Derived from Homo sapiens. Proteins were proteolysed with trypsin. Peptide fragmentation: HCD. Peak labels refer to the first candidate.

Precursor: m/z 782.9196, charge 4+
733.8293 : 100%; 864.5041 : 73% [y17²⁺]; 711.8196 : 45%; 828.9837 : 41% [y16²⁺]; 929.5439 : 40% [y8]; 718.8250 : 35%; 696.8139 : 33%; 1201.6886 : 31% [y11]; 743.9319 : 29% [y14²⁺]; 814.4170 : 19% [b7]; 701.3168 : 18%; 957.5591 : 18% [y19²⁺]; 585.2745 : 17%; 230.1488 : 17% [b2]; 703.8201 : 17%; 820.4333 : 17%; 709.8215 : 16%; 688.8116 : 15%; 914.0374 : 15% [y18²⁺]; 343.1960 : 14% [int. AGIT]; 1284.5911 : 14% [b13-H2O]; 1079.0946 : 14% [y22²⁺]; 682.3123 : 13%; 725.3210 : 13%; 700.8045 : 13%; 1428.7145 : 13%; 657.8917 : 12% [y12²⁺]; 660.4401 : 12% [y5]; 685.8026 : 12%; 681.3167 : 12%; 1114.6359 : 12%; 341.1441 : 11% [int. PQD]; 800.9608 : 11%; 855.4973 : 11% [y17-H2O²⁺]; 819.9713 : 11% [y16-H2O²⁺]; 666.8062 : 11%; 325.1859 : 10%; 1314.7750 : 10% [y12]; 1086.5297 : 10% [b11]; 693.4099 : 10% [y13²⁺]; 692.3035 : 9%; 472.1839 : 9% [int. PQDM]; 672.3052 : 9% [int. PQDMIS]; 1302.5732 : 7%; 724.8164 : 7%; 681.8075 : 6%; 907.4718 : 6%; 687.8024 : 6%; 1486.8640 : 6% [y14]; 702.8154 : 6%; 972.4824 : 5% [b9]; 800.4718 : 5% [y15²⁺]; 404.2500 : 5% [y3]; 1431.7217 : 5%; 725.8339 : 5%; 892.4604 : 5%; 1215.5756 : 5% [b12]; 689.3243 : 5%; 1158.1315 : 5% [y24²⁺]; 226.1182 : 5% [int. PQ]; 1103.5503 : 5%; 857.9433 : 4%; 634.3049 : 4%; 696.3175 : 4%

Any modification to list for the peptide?
No modification to report.

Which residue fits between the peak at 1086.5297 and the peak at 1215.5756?
Peak-to-peak difference 129.0459; matches glutamate (E), residue mass 129.0426.

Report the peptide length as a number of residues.
It has 31 residues.

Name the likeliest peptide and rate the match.
TKPQDMISAGGESVAGITAISGKPGDKKKEK
Confidence in the match: 99%
Runners-up: none

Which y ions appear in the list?
y3, y5, y8, y11, y12, y13, y14, y15, y16, y17, y18, y19, y22 and y24.

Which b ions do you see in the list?
b2, b7, b9, b11 and b12.